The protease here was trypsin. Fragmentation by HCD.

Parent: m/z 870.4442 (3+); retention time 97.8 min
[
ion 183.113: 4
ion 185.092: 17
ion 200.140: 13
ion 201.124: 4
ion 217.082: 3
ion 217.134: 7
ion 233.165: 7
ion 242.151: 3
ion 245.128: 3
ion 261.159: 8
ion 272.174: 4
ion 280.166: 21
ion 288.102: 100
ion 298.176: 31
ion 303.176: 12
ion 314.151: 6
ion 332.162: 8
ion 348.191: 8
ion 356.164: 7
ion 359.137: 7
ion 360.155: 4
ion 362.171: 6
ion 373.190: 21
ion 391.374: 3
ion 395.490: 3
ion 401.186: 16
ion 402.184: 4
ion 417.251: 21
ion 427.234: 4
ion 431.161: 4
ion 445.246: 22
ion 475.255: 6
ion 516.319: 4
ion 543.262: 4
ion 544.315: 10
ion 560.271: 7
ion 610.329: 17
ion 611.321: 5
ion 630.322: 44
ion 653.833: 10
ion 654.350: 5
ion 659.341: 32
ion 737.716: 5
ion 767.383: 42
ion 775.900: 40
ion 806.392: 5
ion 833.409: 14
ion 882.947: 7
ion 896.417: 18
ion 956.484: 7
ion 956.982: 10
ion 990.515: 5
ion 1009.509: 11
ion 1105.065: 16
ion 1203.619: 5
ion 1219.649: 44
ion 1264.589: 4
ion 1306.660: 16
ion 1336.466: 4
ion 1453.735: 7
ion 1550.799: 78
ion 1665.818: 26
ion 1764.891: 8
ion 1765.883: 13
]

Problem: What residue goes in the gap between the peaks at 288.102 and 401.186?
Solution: Taking the difference yields 113.084, in agreement with leucine or isoleucine (L/I), residue mass 113.084.

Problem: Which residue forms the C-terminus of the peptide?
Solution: Arginine, symbol R.

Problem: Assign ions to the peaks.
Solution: 288.102 (b2), 1550.799 (y13), 630.322 (y5), 1219.649 (y10), 767.383 (y6), 775.900 (y13^2), 659.341 (internal PSLFVD), 298.176 (internal IPS), 1665.818 (y14), 445.246 (internal PSLF), 373.190 (a3), 280.166 (internal IPS-18), 896.417 (y7), 185.092 (internal PS), 610.329 (y10^2), 401.186 (b3), 1105.065 (y19^2), 1306.660 (y11), 833.409 (y14^2), 1765.883 (y15+i), 303.176 (y2), 1009.509 (y8), 544.315 (internal PSLFV), 956.982 (y16^2+i), 653.833 (y11^2), 332.162 (internal PFS), 1764.891 (y15), 348.191 (internal SLF), 261.159 (internal LF), 882.947 (y15^2), 956.484 (y16^2), 1453.735 (y12), 217.134 (internal PF-28), 233.165 (internal LF-28), 475.255 (internal LFVD), 314.151 (internal PFS-18), 362.171 (internal FVD), 990.515 (b17^2), 183.113 (internal SL-18), 360.155 (internal DPF), 201.124 (internal SL), 245.128 (internal PF)

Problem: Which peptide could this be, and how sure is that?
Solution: [+42.0106]-MNIPSLFVDPFSPLLEHPTEQR
Reliability: 99%

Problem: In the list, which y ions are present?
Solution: y2, y5, y6, y7, y8, y10, y11, y12, y13, y14, y15, y16 and y19.

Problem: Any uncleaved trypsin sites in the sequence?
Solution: None.

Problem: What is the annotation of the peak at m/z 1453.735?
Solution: m/z 1453.735 is y12: the last 12 residues (FSPLLEHPTEQR), charge 1+.